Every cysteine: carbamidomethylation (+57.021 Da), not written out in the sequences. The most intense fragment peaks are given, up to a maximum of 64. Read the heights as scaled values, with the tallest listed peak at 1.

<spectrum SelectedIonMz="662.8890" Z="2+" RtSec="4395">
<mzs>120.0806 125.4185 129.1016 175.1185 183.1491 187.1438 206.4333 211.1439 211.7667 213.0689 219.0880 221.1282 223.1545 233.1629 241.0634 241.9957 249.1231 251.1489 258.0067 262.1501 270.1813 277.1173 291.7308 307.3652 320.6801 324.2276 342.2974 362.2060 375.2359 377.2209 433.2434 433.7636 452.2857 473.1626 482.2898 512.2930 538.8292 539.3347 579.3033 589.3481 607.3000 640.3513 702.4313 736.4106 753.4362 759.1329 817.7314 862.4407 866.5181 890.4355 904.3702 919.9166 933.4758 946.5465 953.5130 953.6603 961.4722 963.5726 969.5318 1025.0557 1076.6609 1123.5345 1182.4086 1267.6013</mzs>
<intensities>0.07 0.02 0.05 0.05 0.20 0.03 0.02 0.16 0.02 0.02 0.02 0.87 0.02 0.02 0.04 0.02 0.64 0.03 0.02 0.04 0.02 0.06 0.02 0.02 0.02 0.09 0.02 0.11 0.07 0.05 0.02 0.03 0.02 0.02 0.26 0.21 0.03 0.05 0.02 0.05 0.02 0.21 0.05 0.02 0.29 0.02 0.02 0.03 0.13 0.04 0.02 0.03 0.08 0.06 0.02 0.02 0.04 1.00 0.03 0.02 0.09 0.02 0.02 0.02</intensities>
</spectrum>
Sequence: TFLPILQHISR (firm)
Formula: C62H101N17O15
Calculated mass: 1323.7663 Da
Precursor error: -2.2 ppm
Bond coverage: 9 of 10
Protein match: Myosin light chain 4 (MYL4, P12829)
Location: 115-125
Measured neutral mass: 1323.763 Da
Order not fixed by the main ion series: T1-F2
Peak annotations:
- 175.1185: y1 +R
- 262.1501: y2 +S
- 375.2359: y3 +I
- 512.2930: y4 +H
- 640.3513: y5 +Q
- 320.6801: y5++
- 753.4362: y6 +L
- 377.2209: y6++
- 866.5181: y7 +I
- 433.7636: y7++
- 963.5726: y8 +P
- 482.2898: y8++
- 1076.6609: y9 +L
- 538.8292: y9++
- 249.1231: b2 +TF
- 362.2060: b3 +L
- 736.4106: y6-NH3
- 946.5465: y8-NH3
- 221.1282: a2
- 183.1491: internal LP-CO
- 211.1439: internal LP
- 223.1545: internal HI-CO
- 251.1489: internal HI
- 324.2276: internal LPI
- 452.2857: internal PILQ
- 589.3481: internal PILQH
- 702.4313: internal PILQHI
- 120.0806: imm F

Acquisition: The sample was sourced from Homo sapiens. The method of fragmentation was HCD.